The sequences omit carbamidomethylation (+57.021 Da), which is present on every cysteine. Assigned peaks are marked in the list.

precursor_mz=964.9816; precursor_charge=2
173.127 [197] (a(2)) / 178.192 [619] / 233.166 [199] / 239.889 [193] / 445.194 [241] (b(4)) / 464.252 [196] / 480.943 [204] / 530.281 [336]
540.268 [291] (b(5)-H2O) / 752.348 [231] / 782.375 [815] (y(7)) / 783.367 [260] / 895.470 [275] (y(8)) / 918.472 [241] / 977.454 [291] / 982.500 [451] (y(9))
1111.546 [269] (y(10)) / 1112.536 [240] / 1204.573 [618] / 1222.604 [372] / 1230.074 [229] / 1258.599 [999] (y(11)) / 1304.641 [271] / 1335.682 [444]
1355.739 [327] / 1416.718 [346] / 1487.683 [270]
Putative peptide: SLEDLIFESLPENASHK
Confidence: 90%
PTMs: none | Chemical formula: C85H133N21O30 | Theoretical neutral mass: 1927.9527 Da | Precursor error: -2.1 ppm | Intensity explained: 38% | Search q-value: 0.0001 | Organism: Homo sapiens

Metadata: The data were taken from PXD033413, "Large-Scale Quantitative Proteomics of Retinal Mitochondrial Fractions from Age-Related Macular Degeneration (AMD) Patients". Sample source (organism): Homo sapiens. The sample: material: retinal pigment epithelium, organelle-enriched fraction; clinical group: early AMD (Minnesota Grading System stage 2). The proteins had been digested by trypsin. Mass spectrometer used: Orbitrap Fusion Lumos.